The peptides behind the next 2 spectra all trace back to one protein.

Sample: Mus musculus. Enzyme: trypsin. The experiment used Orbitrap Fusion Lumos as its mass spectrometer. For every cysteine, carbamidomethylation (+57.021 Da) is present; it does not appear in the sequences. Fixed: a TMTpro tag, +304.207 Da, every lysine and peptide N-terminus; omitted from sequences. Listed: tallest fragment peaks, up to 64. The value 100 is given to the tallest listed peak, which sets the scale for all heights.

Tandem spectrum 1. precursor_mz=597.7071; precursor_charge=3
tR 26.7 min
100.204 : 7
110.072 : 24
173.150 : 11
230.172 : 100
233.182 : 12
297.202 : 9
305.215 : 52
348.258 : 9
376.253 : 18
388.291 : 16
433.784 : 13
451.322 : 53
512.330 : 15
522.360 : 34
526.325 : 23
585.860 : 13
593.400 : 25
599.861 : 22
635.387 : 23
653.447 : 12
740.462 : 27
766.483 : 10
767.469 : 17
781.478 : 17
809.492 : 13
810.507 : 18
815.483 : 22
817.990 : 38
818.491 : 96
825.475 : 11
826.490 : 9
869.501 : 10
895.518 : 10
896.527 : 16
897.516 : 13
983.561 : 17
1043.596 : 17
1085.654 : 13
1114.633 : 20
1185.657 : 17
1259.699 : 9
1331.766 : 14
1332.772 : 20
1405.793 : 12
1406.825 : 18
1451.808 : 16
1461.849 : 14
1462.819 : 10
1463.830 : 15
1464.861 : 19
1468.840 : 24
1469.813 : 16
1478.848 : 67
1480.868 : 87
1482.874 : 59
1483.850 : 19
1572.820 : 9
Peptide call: AKNEFAAK
Confidence in the match: firm, 99%
What each peak is: 297.202: y3^2; 305.215: intact tag; 348.258: a1; 376.253: b1; 451.322: y1; 522.360: y2; 526.325: b4^2; 593.400: y3; 599.861: b5^2; 635.387: b6^2; 740.462: y4; 869.501: y5; 983.561: y6

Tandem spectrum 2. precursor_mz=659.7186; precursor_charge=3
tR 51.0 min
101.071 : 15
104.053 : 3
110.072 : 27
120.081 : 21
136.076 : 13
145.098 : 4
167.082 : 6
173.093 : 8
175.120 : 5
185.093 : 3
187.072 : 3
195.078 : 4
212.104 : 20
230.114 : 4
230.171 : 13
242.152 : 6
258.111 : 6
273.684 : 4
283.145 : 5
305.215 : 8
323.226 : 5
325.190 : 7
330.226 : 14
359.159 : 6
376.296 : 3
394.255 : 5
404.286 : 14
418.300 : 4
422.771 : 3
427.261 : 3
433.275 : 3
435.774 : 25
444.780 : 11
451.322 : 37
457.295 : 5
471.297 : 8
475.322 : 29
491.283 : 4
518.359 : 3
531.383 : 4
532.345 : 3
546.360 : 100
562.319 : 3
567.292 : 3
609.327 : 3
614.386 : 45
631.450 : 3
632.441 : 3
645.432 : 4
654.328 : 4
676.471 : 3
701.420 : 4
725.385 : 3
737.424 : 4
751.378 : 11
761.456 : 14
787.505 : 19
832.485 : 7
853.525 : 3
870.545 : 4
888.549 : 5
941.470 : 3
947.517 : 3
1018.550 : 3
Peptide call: VAALQTAADAFYK
Confidence in the match: firm, 99%
What each peak is: 101.071: immonium Q; 120.081: immonium F; 136.076: immonium Y; 145.098: internal-TA-CO; 173.093: internal-TA; 187.072: internal-AD; 212.104: internal-QT-H2O; 230.114: internal-QT; 242.152: internal-LQ; 258.111: internal-AAD; 305.215: intact tag; 359.159: internal-TAAD; 404.286: b1; 451.322: y1; 475.322: b2; 518.359: a3; 546.360: b3; 614.386: y2; 761.456: y3; 787.505: b5; 832.485: y4; 870.545: b6-H2O; 888.549: b6; 947.517: y5; 1018.550: y6

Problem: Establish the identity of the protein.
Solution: Vacuolar protein sorting-associated protein 16 homolog (Vps16, Q920Q4).

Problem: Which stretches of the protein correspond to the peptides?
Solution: VAALQTAADAFYK (648-660), AKNEFAAK (661-668).

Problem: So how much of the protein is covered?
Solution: Residue count: 21 covered of 839 total (3%).